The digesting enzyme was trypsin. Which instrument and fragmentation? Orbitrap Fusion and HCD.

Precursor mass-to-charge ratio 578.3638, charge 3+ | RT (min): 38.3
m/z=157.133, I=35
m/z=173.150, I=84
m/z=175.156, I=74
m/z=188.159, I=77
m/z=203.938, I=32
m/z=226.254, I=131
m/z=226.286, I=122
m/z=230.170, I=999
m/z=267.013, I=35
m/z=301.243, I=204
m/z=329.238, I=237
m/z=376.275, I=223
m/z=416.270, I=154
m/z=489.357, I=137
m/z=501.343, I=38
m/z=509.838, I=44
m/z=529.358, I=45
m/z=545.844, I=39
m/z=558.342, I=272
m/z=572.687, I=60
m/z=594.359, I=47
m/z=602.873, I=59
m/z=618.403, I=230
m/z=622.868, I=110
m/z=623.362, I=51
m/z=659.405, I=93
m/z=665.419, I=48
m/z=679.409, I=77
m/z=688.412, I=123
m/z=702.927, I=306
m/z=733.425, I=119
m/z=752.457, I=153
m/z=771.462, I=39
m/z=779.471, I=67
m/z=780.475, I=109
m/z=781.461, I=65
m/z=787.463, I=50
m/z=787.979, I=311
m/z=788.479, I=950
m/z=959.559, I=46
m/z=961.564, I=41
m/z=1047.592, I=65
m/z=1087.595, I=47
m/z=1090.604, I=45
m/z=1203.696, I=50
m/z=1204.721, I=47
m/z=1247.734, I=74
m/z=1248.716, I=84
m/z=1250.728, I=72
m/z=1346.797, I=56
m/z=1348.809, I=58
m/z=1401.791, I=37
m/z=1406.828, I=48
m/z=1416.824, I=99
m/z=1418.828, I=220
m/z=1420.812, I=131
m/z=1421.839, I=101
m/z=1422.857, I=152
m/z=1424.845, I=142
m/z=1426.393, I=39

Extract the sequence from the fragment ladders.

Given a precursor m/z of 578.3638 and a charge of 3+, the neutral mass equals 1732.070 Da.

Take water plus a proton (19.018) as the start and read the y series from the C-terminus:
y1 376.275: +357.257 = K(+229.16)
y2 489.357: +113.082 = L/I
y3 618.403: +129.046 = E
y4 733.425: +115.022 = D
y6 1204.721: +471.296 = a gap that could be K(+229.16) + N
Final y -> MH+: 528.36 = residues not identified by this step

b series from the N-terminal end, starting value H+ (1.007):
b1 329.238: +328.231 = V with the terminal +229.16
b2 416.270: +87.032 = S
b3 529.358: +113.088 = L/I

Sequence with mass gaps: (+229.16)-VSL[gap 471.296]DELK(+229.16). Read L as L or I.

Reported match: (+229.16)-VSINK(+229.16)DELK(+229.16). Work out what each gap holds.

NK(+229.16) weighs 471.301, for the gap of 471.296.
Its calculated mass is 1732.070 Da, and the precursor gives 1732.070.

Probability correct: 0.99
Fragment annotation: 230.170 is intact tag, 702.927 is y8++, 558.342 is b6++, 329.238 is b1, 618.403 is y3, 376.275 is y1, 301.243 is a1, 416.270 is b2, 489.357 is y2, 733.425 is y4, 622.868 is b7++, 659.405 is y7++, 679.409 is b8++, 572.687 is prec-NH3+++, 602.873 is y6++, 1204.721 is y6, 594.359 is y6-NH3++, 529.358 is b3, 545.844 is y5++